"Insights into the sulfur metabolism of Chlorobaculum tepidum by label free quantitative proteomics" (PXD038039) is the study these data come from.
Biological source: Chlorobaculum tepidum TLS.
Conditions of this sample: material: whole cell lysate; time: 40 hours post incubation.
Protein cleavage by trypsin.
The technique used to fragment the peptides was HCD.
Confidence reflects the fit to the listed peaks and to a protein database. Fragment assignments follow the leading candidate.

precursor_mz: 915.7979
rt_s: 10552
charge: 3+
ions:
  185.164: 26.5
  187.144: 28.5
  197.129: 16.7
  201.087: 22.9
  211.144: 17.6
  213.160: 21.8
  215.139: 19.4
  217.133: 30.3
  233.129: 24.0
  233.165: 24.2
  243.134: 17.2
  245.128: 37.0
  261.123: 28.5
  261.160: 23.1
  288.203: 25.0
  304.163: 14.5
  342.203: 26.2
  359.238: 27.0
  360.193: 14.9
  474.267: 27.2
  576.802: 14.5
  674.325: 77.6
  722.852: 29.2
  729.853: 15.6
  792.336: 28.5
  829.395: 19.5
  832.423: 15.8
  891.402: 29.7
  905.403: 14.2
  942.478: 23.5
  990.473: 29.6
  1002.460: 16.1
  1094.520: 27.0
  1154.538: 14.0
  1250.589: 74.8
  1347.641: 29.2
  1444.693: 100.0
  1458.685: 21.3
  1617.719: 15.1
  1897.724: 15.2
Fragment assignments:
y2 +ER 304.16
y6 792.34
y7 +V 891.40
y8 +V 990.47
y10 +PY 1250.59
y11 +P 1347.64
y11^2 674.33
y12 +P 1444.69
y12^2 722.85
b2 +VI 213.16
b3 +E 342.20
b8 829.40
b9 +I 942.48
a2 185.16
int. VP 197.13
int. IE-CO 215.14
int. PY-CO 233.13
int. IF-CO 233.17
int. IE 243.13
int. PY 261.12
int. IF 261.16
int. PYV 360.19
ID: VIEVDTDGIFLVPPPYVVTEEEER
Confidence in the match: 90%
Precursor error: -2.8 ppm; Bond coverage: 11 of 23; Protein's organism: Chlorobaculum tepidum; Residues whose order the peaks leave open: V1-I2, V4-G8, F10-V12, P15-Y16, T19-E22, E23-R24